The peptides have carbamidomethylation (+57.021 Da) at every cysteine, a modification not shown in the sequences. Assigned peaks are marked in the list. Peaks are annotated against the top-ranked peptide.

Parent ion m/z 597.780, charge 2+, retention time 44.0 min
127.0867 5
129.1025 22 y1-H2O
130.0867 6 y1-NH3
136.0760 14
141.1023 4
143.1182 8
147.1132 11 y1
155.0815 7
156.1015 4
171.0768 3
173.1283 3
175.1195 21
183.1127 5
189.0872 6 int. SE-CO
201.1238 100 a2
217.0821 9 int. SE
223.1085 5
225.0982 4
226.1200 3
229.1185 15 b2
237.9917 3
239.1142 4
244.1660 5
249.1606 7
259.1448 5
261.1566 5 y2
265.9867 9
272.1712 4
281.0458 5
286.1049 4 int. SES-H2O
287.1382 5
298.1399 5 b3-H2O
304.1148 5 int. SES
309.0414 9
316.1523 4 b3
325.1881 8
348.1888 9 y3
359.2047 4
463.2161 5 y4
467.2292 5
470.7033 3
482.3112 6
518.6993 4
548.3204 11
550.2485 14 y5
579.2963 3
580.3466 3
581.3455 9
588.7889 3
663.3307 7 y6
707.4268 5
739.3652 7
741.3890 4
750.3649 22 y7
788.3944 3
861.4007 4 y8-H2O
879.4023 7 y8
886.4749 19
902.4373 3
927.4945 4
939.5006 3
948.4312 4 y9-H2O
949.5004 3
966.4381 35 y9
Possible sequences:
- DISESLSDSNK, secure, 99%
PTMs: none
Chemical formula: C47H79N13O23
Calculated mass: 1193.5412 Da
Explained intensity: 54%
Bonds covered: 9 of 10

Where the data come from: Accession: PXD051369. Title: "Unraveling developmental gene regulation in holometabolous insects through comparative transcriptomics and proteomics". The analysed material came from Bombyx mori. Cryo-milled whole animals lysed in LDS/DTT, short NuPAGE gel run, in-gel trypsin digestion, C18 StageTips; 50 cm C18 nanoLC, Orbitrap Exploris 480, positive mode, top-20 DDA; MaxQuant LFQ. Recorded for this sample: material: whole animal; time: pupa, day 3 post-pupation; stage: pupa. Digest: trypsin. Instrument: Orbitrap Exploris 480, HCD.